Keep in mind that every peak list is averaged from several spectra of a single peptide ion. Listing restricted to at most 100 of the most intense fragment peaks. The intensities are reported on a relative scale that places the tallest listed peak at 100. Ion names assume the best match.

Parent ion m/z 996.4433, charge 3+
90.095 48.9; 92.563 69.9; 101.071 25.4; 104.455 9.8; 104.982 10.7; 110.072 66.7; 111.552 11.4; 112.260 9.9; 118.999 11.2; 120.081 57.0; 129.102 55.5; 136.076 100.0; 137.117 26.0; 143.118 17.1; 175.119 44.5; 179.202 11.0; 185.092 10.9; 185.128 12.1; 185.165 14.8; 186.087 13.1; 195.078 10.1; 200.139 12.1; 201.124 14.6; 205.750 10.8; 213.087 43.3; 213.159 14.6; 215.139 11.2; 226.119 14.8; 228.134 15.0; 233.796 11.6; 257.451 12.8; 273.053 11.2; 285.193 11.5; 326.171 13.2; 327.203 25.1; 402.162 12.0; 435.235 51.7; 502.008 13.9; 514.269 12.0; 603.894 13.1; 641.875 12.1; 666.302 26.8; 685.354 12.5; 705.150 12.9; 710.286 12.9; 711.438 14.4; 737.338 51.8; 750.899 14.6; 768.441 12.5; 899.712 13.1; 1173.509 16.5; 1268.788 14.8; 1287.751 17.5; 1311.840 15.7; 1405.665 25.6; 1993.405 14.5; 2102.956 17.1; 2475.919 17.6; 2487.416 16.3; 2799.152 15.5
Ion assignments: 175.119 y1 | 435.235 y3 | 666.302 y5 | 737.338 y6 | 1173.509 y9 | 402.162 b5 | 326.171 int PDL | 101.071 Imm-Q | 136.076 Imm-Y
Assignment: DAASGIVDVNPDLC(+57.02)VGCQYC(+57.02)IAAC(+57.02)PYR
Posterior probability: 0.60

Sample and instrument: The sample is from Escherichia coli. Fragmentation mode: HCD.